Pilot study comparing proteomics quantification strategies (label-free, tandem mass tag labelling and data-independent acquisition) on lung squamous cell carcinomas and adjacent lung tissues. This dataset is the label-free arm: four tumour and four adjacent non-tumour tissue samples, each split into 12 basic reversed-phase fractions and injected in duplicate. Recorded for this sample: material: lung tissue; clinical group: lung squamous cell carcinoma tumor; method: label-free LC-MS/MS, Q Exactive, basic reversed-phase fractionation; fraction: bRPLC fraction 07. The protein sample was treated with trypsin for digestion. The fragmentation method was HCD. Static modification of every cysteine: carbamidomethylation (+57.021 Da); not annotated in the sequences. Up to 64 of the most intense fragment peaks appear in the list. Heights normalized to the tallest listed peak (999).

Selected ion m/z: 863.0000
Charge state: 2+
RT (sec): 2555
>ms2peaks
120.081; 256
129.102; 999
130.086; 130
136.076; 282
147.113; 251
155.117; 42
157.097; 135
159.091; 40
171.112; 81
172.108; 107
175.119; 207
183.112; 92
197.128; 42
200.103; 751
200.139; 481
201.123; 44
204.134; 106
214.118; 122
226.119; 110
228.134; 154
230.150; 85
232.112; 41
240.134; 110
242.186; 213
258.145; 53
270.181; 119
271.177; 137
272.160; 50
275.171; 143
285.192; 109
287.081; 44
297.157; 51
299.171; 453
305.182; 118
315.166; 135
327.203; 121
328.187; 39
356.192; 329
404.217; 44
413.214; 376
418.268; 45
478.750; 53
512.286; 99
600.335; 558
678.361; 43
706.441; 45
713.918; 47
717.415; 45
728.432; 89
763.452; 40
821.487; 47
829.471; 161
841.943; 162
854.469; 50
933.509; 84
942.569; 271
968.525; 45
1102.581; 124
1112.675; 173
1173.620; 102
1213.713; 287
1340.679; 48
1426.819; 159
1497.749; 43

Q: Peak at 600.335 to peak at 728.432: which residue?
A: The gap comes to 128.097. The residue that fits is lysine (K), residue mass 128.095.

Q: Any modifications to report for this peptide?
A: Yes. The peptide carries the following: carbamylation on the N-terminus.

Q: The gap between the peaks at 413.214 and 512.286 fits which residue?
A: Here the gap is 99.072, a match for valine (V) with its residue mass of 99.068.

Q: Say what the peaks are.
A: y1-H2O (129.102); y1-NH3 (130.086); y1 (147.113); VG internal (157.097); GI internal (171.112); a2 (172.108); PV internal (197.128); b2 (200.103); y2-H2O (200.139); y2-NH3 (201.123); VGG internal (214.118); TK internal (230.150); y3-NH3 (258.145); a3 (271.177); TGI internal (272.160); y3 (275.171); b3 (299.171); GGVT internal (315.166); TKP internal (327.203); b4 (356.192); y4 (404.217); b5 (413.214); b6 (512.286); y6 (600.335); y15++ (713.918); y7 (728.432); y16++ (763.452); y8 (829.471); y9 (942.569); y11 (1112.675); y12 (1213.713); y15 (1426.819)

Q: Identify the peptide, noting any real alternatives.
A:
- (carb)-GVVGGVTGIITKPVEGAK | 99%

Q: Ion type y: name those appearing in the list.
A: y1, y3, y4, y6, y7, y8, y9, y11, y12, y15 and y16.